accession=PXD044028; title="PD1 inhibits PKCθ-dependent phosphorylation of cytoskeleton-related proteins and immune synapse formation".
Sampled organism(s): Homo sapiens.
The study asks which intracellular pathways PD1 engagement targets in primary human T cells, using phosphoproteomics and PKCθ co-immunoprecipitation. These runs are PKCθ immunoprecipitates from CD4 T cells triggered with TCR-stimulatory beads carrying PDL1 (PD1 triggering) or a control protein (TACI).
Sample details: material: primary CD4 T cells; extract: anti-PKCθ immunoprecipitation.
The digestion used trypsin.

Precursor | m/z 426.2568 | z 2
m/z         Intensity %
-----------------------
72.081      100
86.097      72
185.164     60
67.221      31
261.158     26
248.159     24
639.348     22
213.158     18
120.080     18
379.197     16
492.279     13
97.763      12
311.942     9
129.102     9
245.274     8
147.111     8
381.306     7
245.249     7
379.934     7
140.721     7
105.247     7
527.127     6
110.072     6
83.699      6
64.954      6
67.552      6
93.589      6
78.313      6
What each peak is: {"Imm-V": 72.081, "Imm-L/I": 86.097, "Imm-F": 120.080, "y1-H2O+": 129.102, "y1+": 147.111, "a2+": 185.164, "b2+": 213.158, "y2+": 248.159, "internal-LF": 261.158, "y3+": 379.197, "y4+": 492.279, "y5+": 639.348}
Likeliest peptide: VLFLMTK
Reliability: confident
Chemical formula: C41H70N8O9S; Mass error: +0.5 ppm; Intensity explained: 74%; Protein's organism: Homo sapiens; Observed mass: 850.499 Da